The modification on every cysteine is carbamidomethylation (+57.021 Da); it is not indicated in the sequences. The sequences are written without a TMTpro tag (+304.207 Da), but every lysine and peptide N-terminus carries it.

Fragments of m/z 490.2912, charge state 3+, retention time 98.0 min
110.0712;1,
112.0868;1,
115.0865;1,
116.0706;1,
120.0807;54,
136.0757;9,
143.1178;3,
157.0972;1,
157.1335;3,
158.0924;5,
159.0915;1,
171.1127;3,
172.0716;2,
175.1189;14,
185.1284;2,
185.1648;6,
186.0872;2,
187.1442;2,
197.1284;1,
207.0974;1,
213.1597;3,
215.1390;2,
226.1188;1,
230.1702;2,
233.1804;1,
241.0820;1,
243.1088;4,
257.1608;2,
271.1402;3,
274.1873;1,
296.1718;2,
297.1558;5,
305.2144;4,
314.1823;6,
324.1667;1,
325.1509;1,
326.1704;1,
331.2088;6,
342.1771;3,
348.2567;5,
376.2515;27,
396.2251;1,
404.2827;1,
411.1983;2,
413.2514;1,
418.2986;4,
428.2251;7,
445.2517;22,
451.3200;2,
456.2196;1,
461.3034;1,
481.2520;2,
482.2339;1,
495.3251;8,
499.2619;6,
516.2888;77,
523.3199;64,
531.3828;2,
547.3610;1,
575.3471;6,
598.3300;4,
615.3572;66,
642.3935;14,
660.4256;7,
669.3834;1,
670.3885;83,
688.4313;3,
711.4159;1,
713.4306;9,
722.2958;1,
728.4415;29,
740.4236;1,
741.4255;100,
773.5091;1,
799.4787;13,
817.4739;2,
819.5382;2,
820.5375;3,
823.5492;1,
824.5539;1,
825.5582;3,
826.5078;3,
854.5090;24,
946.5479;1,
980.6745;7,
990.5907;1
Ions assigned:
| m/z | ion |
|---|---|
| 175.1189 | y1 +R |
| 274.1873 | y2 +V |
| 331.2088 | y3 +G |
| 445.2517 | y4 +N |
| 516.2888 | y5 +A |
| 615.3572 | y6 +V |
| 728.4415 | y7 +L |
| 799.4787 | y8 +A |
| 946.5479 | y9 +F |
| 376.2515 | b1 +A |
| 523.3199 | b2 +F |
| 670.3885 | b3 +F |
| 741.4255 | b4 +A |
| 854.5090 | b5 +L |
| 158.0924 | y1-NH3 |
| 257.1608 | y2-NH3 |
| 314.1823 | y3-NH3 |
| 428.2251 | y4-NH3 |
| 499.2619 | y5-NH3 |
| 598.3300 | y6-NH3 |
| 711.4159 | y7-NH3 |
| 348.2567 | a1 |
| 495.3251 | a2 |
| 642.3935 | a3 |
| 713.4306 | a4 |
| 143.1178 | internal-VA-CO |
| 157.0972 | internal-GV |
| 157.1335 | internal-AL-CO |
| 171.1127 | internal-VA |
| 172.0716 | internal-NG |
| 185.1284 | internal-AL |
| 185.1648 | internal-LV-CO |
| 186.0872 | internal-AN |
| 213.1597 | internal-LV |
| 243.1088 | internal-ANG |
| 271.1402 | internal-NGV |
| 342.1771 | internal-VANG |
| 112.0868 | R-NH3 immonium |
| 120.0807 | F immonium |
| 305.2144 | intact tag |
Proposed sequence: AFFALVANGVR
Match confidence: very high, 99%
Modified residues: only the fixed ones
Chemical formula: C63[13C]7H110N16[15N]2O16
Monoisotopic mass: 1467.8523 Da
Matched intensity: 87%
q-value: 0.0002
Source protein: Protein kinase AMP-activated non-catalytic subunit gamma 2 (Prkag2, A0A140UHX4)
Residues: 290-300
Organism: Rattus norvegicus
Measured neutral mass: 1467.852 Da

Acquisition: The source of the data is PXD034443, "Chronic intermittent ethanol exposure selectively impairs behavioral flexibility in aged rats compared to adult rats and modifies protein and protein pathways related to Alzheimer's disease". Species sampled: Rattus norvegicus. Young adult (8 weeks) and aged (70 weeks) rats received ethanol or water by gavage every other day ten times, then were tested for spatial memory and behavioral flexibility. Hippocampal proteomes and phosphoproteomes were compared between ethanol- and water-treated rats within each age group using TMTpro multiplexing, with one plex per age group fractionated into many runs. Sample conditions: material: hippocampus; time: young adult (8 weeks old at start); tmt mix: ethanol gavage and water gavage rats; fraction: 6. Proteins were cut into peptides with trypsin. Measurements were performed with Q Exactive HF as the instrument.